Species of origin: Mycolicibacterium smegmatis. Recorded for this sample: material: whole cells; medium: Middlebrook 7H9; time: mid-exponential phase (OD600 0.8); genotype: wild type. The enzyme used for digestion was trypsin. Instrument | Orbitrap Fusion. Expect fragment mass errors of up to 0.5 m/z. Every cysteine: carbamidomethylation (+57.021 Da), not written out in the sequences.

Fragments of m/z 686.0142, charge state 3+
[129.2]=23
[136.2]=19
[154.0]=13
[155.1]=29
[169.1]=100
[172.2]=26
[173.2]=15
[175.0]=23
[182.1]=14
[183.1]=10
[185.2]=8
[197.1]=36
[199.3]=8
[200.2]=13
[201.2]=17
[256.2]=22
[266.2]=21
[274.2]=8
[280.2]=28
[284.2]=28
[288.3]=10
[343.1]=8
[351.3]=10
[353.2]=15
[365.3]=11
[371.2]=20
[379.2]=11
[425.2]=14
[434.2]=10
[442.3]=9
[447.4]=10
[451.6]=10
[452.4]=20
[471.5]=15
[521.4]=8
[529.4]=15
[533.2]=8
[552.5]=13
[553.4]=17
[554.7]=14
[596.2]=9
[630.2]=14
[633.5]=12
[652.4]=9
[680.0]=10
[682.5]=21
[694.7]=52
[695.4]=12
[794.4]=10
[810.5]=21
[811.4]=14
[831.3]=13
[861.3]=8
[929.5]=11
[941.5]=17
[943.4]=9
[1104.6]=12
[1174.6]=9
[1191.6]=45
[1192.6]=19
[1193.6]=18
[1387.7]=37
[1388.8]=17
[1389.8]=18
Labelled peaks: 175.0: y1+ +R, 288.3: y2+ +L, 425.2: y3+ +H, 553.4: y4+ +Q, 682.5: y5+ +E, 810.5: y6+ +Q, 941.5: y7+ +M, 471.5: y7++, 1104.6: y8+ +Y, 1191.6: y9+ +S, 596.2: y9++, 1387.7: y11+ +PV, 694.7: y11++, 200.2: b2+ +QA, 1174.6: y9-NH3+, 182.1: b2-H2O+, 280.2: b3-NH3+, 379.2: b4-NH3+, 652.4: b7-NH3+, 172.2: a2+, 136.2: imm(Y), 1192.6: y9+ 13C, 1388.8: y11+ 13C
Best candidate: QAPVSSVPVSYMQEQHLR, 0.99
Error: +0.0 ppm
Intensity explained: 41%
Cleavages seen: 11 of 17
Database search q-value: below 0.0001